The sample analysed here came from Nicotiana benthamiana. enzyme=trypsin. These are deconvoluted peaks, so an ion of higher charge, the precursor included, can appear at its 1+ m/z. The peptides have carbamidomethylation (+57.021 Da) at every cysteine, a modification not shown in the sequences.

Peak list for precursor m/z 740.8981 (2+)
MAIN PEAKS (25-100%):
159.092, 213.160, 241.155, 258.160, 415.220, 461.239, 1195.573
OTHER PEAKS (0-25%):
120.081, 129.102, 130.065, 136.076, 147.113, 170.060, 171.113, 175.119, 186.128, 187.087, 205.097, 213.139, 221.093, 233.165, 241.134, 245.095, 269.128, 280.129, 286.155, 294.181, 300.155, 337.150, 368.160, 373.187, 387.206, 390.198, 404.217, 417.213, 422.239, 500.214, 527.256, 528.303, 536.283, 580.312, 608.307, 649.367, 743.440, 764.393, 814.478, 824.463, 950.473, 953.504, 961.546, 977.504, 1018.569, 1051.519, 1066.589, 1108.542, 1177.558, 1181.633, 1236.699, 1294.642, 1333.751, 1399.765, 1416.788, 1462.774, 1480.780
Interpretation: M(+15.99)PGIIEALIHNEK (0.90)
Mods: oxidation on M1
Molecular formula: C65H109N17O20S
Cleavages seen: 8 of 12
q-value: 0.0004
Observed mass: 1479.782 Da
Fragment annotation: 129.102 = y1-H2O, 147.113 = y1, 245.095 = b2, 390.198 = y3, 404.217 = y7-NH3 2+, 527.256 = y4, 824.463 = y7, 953.504 = y8, 1066.589 = y9, 1236.699 = y11, 1333.751 = y12, 1480.780 = precursor